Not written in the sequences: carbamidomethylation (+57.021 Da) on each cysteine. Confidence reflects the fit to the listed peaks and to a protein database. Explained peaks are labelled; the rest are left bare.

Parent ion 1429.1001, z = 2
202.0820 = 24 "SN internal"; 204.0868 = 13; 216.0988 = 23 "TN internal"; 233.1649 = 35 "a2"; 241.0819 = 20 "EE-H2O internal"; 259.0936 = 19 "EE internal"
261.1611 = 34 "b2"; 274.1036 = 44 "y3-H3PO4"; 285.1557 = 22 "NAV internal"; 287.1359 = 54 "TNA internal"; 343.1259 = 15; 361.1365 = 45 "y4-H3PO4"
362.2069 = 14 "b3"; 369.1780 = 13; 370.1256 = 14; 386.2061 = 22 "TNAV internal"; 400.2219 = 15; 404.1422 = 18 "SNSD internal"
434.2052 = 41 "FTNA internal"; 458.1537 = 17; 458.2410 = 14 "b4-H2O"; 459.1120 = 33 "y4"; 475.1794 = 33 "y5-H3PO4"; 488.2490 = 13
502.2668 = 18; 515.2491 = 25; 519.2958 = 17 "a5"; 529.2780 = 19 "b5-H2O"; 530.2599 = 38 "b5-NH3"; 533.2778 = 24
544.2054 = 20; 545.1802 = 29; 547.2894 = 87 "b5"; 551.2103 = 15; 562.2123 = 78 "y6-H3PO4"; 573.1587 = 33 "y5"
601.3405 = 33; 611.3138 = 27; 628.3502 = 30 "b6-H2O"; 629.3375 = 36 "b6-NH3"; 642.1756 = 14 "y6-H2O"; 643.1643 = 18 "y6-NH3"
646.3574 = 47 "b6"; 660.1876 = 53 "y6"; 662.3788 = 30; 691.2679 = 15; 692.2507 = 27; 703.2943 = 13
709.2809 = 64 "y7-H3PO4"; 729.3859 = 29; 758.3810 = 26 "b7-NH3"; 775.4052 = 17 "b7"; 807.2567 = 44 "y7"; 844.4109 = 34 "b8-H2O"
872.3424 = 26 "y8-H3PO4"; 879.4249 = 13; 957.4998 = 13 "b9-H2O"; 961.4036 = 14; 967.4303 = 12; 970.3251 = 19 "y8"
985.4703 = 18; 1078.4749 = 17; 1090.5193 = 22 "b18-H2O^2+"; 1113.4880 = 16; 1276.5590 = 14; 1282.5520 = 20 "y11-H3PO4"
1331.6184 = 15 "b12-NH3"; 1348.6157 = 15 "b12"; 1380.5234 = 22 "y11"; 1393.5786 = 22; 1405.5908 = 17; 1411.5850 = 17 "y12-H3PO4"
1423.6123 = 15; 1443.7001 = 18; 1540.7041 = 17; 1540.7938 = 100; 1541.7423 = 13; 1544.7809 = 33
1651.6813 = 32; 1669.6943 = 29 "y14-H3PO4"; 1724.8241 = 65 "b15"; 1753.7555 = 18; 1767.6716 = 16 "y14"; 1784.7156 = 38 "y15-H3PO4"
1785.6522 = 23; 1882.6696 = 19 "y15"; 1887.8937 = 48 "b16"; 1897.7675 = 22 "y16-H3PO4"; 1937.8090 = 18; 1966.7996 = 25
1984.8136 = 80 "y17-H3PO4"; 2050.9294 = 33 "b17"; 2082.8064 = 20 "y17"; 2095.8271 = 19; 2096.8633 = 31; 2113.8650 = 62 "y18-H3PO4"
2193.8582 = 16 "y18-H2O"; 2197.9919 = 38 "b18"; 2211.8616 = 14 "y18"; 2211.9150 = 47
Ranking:
1. LFTNAVESLDEEEK(+4)DYYFSNSDS(ph)A (0.50)
2. LFTNAVESLDEEEK(+4)DYYFSNS(ph)DSA (0.50)
Protein: Mis18-binding protein 1 (MIS18BP1, Q6P0N0); Residues: 1109-1132; Organism: Homo sapiens; Observed mass: 2856.186 Da

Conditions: The sample was prepared from Homo sapiens. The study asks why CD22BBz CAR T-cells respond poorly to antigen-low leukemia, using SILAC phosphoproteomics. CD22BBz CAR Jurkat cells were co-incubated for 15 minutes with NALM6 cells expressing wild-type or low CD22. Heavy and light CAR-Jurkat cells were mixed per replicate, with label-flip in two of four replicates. The peptides come from proteins digested with trypsin. The data come from Q Exactive HF-X. Peaks come from MaxQuant's processed lists, in which most multiply charged fragments are given as 1+.